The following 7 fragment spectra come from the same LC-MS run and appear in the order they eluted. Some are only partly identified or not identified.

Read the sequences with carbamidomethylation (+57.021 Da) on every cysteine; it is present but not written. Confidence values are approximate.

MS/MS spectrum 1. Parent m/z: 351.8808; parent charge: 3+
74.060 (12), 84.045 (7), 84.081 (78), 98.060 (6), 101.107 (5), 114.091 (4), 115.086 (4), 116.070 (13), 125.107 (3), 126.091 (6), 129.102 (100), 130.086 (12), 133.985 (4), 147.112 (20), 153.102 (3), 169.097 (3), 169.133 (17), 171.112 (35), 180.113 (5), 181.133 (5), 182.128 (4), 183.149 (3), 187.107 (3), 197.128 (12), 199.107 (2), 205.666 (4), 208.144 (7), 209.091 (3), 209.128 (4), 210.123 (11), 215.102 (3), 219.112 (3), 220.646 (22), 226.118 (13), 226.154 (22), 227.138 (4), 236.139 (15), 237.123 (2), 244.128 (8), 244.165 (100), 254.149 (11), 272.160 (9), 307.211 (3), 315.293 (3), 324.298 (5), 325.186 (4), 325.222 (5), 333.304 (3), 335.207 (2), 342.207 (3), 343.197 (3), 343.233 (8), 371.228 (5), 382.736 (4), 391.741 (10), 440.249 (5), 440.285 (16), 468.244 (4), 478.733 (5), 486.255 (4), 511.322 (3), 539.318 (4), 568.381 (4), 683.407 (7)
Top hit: SLALQSLPPK
ID confidence: 85%
Runners-up: something unlisted, 15%
Error: -2.3 ppm | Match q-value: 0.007 | Protein match: FLYWCH-type zinc finger-containing protein 1 (Flywch1, Q8CI03)
Peak annotations: 147.112 [y1 +K]; 74.060 [y1++]; 244.165 [y2 +P]; 171.112 [y3++ +P]; 391.741 [y7++]; 272.160 [b3 +SLA]; 129.102 [y1-H2O]; 130.086 [y1-NH3]; 226.154 [y2-H2O]; 227.138 [y2-NH3]; 382.736 [y7-H2O++]; 254.149 [b3-H2O]; 84.045 [imm. Q-NH3]; 84.081 [imm. K-NH3]; 101.107 [imm. K]

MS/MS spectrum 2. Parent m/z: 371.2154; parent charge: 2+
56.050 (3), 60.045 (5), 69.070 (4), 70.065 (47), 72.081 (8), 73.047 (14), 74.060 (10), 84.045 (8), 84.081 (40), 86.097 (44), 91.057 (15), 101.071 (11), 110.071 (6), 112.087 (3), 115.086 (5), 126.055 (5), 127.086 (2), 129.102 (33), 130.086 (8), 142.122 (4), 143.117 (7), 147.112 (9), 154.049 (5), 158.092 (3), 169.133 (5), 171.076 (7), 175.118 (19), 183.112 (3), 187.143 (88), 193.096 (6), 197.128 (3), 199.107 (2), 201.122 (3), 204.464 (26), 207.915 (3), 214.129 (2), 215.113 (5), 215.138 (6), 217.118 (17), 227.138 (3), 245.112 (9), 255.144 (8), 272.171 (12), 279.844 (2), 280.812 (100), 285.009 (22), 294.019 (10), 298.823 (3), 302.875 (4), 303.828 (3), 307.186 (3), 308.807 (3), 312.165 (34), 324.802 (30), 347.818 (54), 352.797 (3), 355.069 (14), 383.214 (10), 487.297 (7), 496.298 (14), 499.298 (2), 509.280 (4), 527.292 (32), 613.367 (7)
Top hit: TLSPAPR
ID confidence: 40%
Runners-up: TISPAPR, 40%; something unlisted, 20%
Peak annotations (top candidate): 175.118 [y1 +R]; 272.171 [y2 +P]; 527.292 [y5 +SPA]; 215.138 [b2 +TL]; 158.092 [y1-NH3]; 255.144 [y2-NH3]; 509.280 [y5-H2O]; 197.128 [b2-H2O]; 74.060 [a1]; 187.143 [a2]; 60.045 [imm. S]; 70.065 [imm. P]; 86.097 [imm. L/I]; 112.087 [imm. R-NH3]

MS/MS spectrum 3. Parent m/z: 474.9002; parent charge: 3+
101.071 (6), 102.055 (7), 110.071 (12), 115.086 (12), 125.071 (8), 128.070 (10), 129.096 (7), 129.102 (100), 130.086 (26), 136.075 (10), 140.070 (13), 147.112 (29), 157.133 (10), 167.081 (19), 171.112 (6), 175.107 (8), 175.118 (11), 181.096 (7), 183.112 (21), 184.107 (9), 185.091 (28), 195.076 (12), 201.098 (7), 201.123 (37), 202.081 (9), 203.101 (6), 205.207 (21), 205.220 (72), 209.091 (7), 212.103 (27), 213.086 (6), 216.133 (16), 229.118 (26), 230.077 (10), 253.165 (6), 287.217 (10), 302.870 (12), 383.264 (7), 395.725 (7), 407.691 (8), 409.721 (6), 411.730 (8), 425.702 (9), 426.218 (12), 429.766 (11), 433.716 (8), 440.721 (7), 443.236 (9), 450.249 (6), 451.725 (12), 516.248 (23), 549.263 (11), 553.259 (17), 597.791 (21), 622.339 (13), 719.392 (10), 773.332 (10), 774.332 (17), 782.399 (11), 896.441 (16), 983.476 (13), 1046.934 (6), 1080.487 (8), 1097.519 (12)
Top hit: IDPNSGGTKYNEK
ID confidence: 99%
Runners-up: none in contention
Error: +0.1 ppm | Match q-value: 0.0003
Peak annotations: 147.112 [y1 +K]; 553.259 [y4 +YNE]; 782.399 [y6 +TK]; 896.441 [y8 +GG]; 983.476 [y9 +S]; 1097.519 [y10 +N]; 549.263 [y10++]; 597.791 [y11++ +P]; 229.118 [b2 +ID]; 129.102 [y1-H2O]; 130.086 [y1-NH3]; 1080.487 [y10-NH3]; 201.123 [a2]; 202.081 [int(SGG)]; 102.055 [imm. E]; 136.075 [imm. Y]

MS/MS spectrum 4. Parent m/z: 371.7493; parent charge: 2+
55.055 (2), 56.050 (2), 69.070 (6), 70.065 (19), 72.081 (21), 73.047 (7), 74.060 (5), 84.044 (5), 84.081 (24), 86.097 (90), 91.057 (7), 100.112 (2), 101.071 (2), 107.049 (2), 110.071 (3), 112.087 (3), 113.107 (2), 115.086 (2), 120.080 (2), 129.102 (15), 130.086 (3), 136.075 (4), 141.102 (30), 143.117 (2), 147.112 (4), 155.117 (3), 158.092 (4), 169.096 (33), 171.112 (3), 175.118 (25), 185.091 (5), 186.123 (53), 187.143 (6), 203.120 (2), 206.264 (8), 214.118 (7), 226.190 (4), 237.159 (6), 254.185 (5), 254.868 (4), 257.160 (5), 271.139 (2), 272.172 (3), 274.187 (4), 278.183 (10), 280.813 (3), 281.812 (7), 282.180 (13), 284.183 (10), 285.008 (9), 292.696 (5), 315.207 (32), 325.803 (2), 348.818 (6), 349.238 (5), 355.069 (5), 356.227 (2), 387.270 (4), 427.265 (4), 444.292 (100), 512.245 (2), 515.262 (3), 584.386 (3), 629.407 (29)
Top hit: GIKGIVR
ID confidence: 75%
Runners-up: IGKGIVR, 20%
Peak annotations (top candidate): 175.118 [y1 +R]; 274.187 [y2 +V]; 387.270 [y3 +I]; 444.292 [y4 +G]; 171.112 [b2 +GI]; 356.227 [b4 +KG]; 158.092 [y1-NH3]; 257.160 [y2-NH3]; 427.265 [y4-NH3]; 278.183 [y5-NH3++]; 282.180 [b3-NH3]; 143.117 [a2]; 186.123 [int(KG)]; 72.081 [imm. V]; 84.081 [imm. K-NH3]; 86.097 [imm. L/I]; 112.087 [imm. R-NH3]

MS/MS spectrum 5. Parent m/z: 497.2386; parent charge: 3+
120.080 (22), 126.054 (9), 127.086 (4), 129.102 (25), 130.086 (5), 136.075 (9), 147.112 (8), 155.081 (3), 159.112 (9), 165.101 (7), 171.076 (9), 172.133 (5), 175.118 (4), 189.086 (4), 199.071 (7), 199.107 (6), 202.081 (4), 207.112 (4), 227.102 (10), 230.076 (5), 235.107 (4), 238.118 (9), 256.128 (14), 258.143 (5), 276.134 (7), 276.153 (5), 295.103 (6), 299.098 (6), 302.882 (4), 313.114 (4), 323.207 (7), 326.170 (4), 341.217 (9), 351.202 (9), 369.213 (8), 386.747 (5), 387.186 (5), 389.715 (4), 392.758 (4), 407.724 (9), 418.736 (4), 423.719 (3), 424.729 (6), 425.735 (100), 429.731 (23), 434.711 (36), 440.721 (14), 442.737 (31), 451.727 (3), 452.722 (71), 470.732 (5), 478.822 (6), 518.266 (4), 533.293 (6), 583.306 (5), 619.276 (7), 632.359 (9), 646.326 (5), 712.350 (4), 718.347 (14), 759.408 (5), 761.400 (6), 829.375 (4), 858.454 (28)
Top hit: ESNDSVPEVKEEK
ID confidence: 99%
Runners-up: none in contention
Error: -0.3 ppm | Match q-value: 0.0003 | Protein match: Hydroxysteroid dehydrogenase-like protein 2 (Hsdl2, Q2TPA8)
Peak annotations: 147.112 [y1 +K]; 276.153 [y2 +E]; 533.293 [y4 +KE]; 632.359 [y5 +V]; 761.400 [y6 +E]; 858.454 [y7 +P]; 429.731 [y7++]; 129.102 [y1-H2O]; 130.086 [y1-NH3]; 258.143 [y2-H2O]; 387.186 [y3-H2O]; 199.071 [b2-H2O]; 313.114 [b3-H2O]; 189.086 [a2]

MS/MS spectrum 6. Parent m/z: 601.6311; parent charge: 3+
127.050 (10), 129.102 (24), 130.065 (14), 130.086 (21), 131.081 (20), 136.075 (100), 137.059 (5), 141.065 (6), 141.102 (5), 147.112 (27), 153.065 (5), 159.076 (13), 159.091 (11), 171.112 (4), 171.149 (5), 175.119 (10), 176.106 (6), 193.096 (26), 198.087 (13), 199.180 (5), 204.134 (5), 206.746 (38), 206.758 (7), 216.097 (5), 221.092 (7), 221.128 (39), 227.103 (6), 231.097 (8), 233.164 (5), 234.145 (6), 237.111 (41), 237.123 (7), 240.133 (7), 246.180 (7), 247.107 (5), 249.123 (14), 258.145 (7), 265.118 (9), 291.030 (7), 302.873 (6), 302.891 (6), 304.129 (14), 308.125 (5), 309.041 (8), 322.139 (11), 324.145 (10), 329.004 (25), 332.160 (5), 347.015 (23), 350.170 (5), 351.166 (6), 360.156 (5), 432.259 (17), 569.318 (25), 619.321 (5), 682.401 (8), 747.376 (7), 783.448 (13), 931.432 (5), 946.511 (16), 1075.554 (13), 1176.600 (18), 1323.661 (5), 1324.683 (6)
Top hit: ASGYTFTEYTIHWVK
ID confidence: 99%
Runners-up: none in contention
Error: +2.2 ppm | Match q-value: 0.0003
Peak annotations: 147.112 [y1 +K]; 246.180 [y2 +V]; 432.259 [y3 +W]; 569.318 [y4 +H]; 682.401 [y5 +I]; 783.448 [y6 +T]; 946.511 [y7 +Y]; 1075.554 [y8 +E]; 1176.600 [y9 +T]; 1323.661 [y10 +F]; 159.076 [b2 +AS]; 216.097 [b3 +G]; 129.102 [y1-H2O]; 130.086 [y1-NH3]; 141.065 [b2-H2O]; 198.087 [b3-H2O]; 131.081 [a2]; 193.096 [int(GY-CO)]; 221.092 [int(GY)]; 221.128 [int(TF-CO)]; 231.097 [int(TE)]; 237.123 [int(YT-CO)]; 247.107 [int(YT-H2O)]; 249.123 [int(TF)]; 265.118 [int(YT)]; 304.129 [int(GYT-H2O)]; 308.125 [int(SGY)]; 322.139 [int(GYT)]; 324.145 [int(HW)]; 332.160 [int(TFT-H2O)]; 350.170 [int(TFT)]; 136.075 [imm. Y]; 159.091 [imm. W]

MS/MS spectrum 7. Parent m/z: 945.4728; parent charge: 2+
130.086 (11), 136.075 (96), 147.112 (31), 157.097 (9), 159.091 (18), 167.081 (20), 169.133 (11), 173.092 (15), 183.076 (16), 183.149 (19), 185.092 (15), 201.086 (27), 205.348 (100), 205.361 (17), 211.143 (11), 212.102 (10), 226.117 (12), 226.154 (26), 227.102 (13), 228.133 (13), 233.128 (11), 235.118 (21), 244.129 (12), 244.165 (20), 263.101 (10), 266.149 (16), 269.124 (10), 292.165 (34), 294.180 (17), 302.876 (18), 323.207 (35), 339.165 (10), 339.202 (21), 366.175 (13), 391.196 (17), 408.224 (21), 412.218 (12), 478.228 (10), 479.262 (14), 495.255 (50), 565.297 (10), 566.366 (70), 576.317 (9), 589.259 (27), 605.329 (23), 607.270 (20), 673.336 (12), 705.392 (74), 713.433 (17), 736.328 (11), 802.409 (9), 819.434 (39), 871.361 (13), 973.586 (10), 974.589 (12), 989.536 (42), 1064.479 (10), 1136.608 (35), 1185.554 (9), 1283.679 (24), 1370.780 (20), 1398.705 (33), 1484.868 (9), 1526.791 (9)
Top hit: EAYKDFFGINPISNFK
ID confidence: 99%
Runners-up: none in contention
Error: -2.6 ppm | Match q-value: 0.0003 | Protein match: Sarcalumenin (Srl, Q7TQ48)
Peak annotations: 147.112 [y1 +K]; 294.180 [y2 +F]; 408.224 [y3 +N]; 495.255 [y4 +S]; 705.392 [y6 +PI]; 819.434 [y7 +N]; 989.536 [y9 +GI]; 1136.608 [y10 +F]; 1283.679 [y11 +F]; 1398.705 [y12 +D]; 1526.791 [y13 +K]; 201.086 [b2 +EA]; 607.270 [b5 +YKD]; 1185.554 [b10]; 130.086 [y1-NH3]; 391.196 [y3-NH3]; 478.228 [y4-NH3]; 802.409 [y7-NH3]; 183.076 [b2-H2O]; 589.259 [b5-H2O]; 736.328 [b6-H2O]; 173.092 [a2]; 183.149 [int(PI-CO)]; 211.143 [int(PI)]; 212.102 [int(NP)]; 228.133 [int(IN)]; 244.129 [int(KD)]; 263.101 [int(DF)]; 292.165 [int(YK)]; 412.218 [int(NPIS)]; 136.075 [imm. Y]

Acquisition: The sample under study is from Mus musculus. The sample: genotype: wild type; treatment: IgG control pull-down. The proteins were cleaved with trypsin. Precursors were fragmented using HCD; instrument: Q Exactive.